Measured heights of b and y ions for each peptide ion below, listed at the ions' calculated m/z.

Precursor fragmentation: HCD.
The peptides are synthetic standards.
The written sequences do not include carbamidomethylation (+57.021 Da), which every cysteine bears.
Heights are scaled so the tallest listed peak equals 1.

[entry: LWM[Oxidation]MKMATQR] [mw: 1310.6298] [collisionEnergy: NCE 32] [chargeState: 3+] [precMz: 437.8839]
• 159.092[0.56] <imm. W>
• 175.119[0.55] <y1>
• 300.171[0.11] <b2>
• 303.178[0.12] <y2>
• 367.703[0.16] <y6^2>
• 404.225[0.30] <y3>
• 433.223[0.10] <y7^2>
• 447.206[0.07] <b3>
• 475.262[0.69] <y4>
• 506.740[0.63] <y8^2>
• 599.780[0.46] <y9^2>
• 606.303[1.00] <y5>
• 734.398[0.37] <y6>
• 865.438[0.39] <y7>
• 1012.474[0.03] <y8>

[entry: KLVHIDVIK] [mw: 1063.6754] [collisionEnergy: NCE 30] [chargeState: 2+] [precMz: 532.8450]
• 147.113[0.90] <y1>
• 242.186[0.23] <b2>
• 260.197[0.27] <y2>
• 341.255[0.20] <b3>
• 353.716[0.13] <b6^2>
• 359.265[0.23] <y3>
• 362.721[0.13] <y6^2>
• 403.250[0.23] <b7^2>
• 412.255[0.40] <y7^2>
• 468.797[0.20] <y8^2>
• 474.292[0.23] <y4>
• 478.314[0.17] <b4>
• 587.376[0.33] <y5>
• 591.398[0.07] <b5>
• 706.425[0.33] <b6>
• 724.435[0.70] <y6>
• 805.493[0.57] <b7>
• 823.504[1.00] <y7>
• 918.577[0.43] <b8>

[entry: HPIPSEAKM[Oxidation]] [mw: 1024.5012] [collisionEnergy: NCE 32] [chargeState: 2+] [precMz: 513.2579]
• 166.053[0.53] <y1>
• 235.119[0.68] <b2>
• 294.148[0.22] <y2>
• 339.660[0.17] <y6^2>
• 348.203[0.32] <b3>
• 365.185[0.18] <y3>
• 396.202[0.01] <y7^2>
• 430.735[0.02] <b8^2>
• 444.728[0.05] <y8^2>
• 494.228[0.05] <y4>
• 532.288[0.03] <b5>
• 581.260[0.05] <y5>
• 661.330[0.16] <b6>
• 678.313[1.00] <y6>
• 732.367[0.29] <b7>
• 791.397[0.15] <y7>
• 860.462[0.11] <b8>
• 888.450[0.27] <y8>

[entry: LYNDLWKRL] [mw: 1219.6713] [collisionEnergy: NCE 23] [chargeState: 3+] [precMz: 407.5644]
• 277.155[0.02] <b2>
• 288.203[0.02] <y2>
• 358.234[0.03] <y5^2>
• 415.748[0.03] <y6^2>
• 416.298[0.03] <y3>
• 472.769[0.39] <y7^2>
• 506.225[0.02] <b4>
• 554.301[1.00] <y8^2>
• 602.377[0.05] <y4>
• 715.461[0.03] <y5>
• 830.488[0.03] <y6>

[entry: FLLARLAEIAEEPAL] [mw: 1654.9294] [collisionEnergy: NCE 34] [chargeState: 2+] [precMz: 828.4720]
• 132.102[0.03] <y1>
• 203.139[0.20] <y2>
• 261.160[0.07] <b2>
• 300.192[1.00] <y3>
• 374.244[0.02] <b3>
• 429.234[0.03] <y4>
• 457.777[0.04] <b8^2>
• 514.319[0.03] <b9^2>
• 549.837[0.01] <b10^2>
• 601.382[0.05] <b5>
• 714.466[0.02] <b6>
• 785.503[0.07] <b7>
• 914.546[0.36] <b8>
• 1027.630[0.15] <b9>
• 1098.667[0.14] <b10>
• 1227.710[0.28] <b11>
• 1356.752[0.54] <b12>
• 1395.784[0.01] <y13>

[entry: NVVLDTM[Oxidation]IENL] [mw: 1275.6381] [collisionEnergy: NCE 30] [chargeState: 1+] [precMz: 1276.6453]
• 214.119[0.59] <b2>
• 313.187[1.00] <b3>
• 426.271[0.32] <b4>
• 541.298[0.14] <b5>
• 642.346[0.44] <b6>
• 789.381[0.34] <b7>
• 902.465[0.14] <b8>
• 1031.508[0.12] <b9>

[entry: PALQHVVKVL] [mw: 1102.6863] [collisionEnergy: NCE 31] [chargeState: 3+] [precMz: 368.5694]
• 132.102[0.67] <y1>
• 169.097[0.70] <b2>
• 231.170[0.26] <y2>
• 274.153[0.50] <b5^2>
• 282.181[0.46] <b3>
• 323.687[0.20] <b6^2>
• 347.734[0.13] <y6^2>
• 359.265[0.35] <y3>
• 373.221[0.09] <b7^2>
• 410.240[0.49] <b4>
• 437.269[0.07] <b8^2>
• 458.334[0.20] <y4>
• 468.305[0.06] <y8^2>
• 503.824[0.08] <y9^2>
• 547.299[1.00] <b5>
• 557.402[0.09] <y5>
• 646.367[0.46] <b6>
• 694.461[0.15] <y6>
• 745.436[0.24] <b7>
• 822.520[0.04] <y7>

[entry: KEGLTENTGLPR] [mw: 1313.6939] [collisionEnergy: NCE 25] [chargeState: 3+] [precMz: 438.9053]
• 136.589[0.05] <y2^2>
• 175.119[0.05] <y1>
• 258.145[0.04] <b2>
• 265.153[0.02] <b5^2>
• 272.172[0.59] <y2>
• 315.166[0.01] <b3>
• 329.188[0.02] <y6^2>
• 385.256[0.18] <y3>
• 386.695[0.02] <b7^2>
• 428.250[0.14] <b4>
• 437.219[0.13] <b8^2>
• 442.277[1.00] <y4>
• 529.298[0.18] <b5>
• 543.325[0.30] <y5>
• 657.368[0.16] <y6>
• 658.341[0.26] <b6>
• 772.384[0.25] <b7>
• 786.410[0.01] <y7>
• 930.453[0.03] <b9>

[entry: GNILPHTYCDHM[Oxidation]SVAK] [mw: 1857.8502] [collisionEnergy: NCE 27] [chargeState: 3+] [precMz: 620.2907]
• 147.113[0.02] <y1>
• 172.072[0.18] <b2>
• 218.150[0.02] <y2>
• 285.156[0.31] <b3>
• 344.676[0.01] <y6^2>
• 398.240[0.04] <b4>
• 614.260[0.04] <y10^2>
• 682.790[0.16] <y11^2>
• 688.345[0.03] <y6>
• 731.316[1.00] <y12^2>
• 787.858[0.25] <y13^2>
• 803.372[0.01] <y7>
• 844.400[0.10] <y14^2>
• 856.880[0.02] <b15^2>
• 963.402[0.01] <y8>
• 1126.466[0.03] <y9>
• 1227.513[0.05] <y10>

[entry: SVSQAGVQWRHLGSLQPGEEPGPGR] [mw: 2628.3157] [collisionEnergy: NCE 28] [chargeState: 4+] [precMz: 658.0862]
• 175.119[0.07] <y1>
• 187.108[0.17] <b2>
• 193.611[0.03] <y4^2>
• 242.137[0.31] <y5^2>
• 329.193[0.05] <y3>
• 386.215[0.14] <y4>
• 448.217[0.43] <y9^2>
• 473.235[0.03] <b5>
• 483.267[1.00] <y5>
• 550.286[0.02] <b10^2>
• 611.324[0.02] <b17^3>
• 612.310[0.21] <y6>
• 618.815[0.03] <b11^2>
• 629.325[0.02] <b7>
• 675.357[0.05] <b12^2>
• 697.357[0.03] <y14^2>
• 703.868[0.02] <b13^2>
• 716.359[0.02] <b20^3>
• 741.353[0.12] <y7>
• 747.384[0.10] <b14^2>
• 798.374[0.10] <y8>
• 803.926[0.12] <b15^2>
• 815.079[0.05] <y23^3>
• 867.955[0.72] <b16^2>
• 895.427[0.41] <y9>
• 944.992[0.05] <b18^2>
• 1001.006[0.03] <y18^2>
• 1009.514[0.12] <b19^2>
• 1074.035[0.09] <b20^2>

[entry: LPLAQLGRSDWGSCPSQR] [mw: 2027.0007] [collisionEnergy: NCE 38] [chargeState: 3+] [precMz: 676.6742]
• 175.119[0.26] <y1>
• 211.144[0.45] <b2>
• 244.135[0.03] <y4^2>
• 303.178[0.02] <y2>
• 324.228[0.05] <b3>
• 390.210[0.01] <y3>
• 395.265[0.04] <b4>
• 487.262[0.26] <y4>
• 523.324[0.01] <b5>
• 526.298[0.03] <b10^2>
• 647.293[0.08] <y5>
• 668.297[0.03] <y11^2>
• 696.807[0.19] <y12^2>
• 734.325[0.07] <y6>
• 753.349[0.25] <y13^2>
• 791.346[0.18] <y7>
• 817.379[0.30] <y14^2>
• 852.897[1.00] <y15^2>
• 909.439[0.70] <y16^2>
• 957.966[0.22] <y17^2>
• 977.426[0.38] <y8>
• 1051.589[0.02] <b10>
• 1092.453[0.04] <y9>
• 1179.485[0.07] <y10>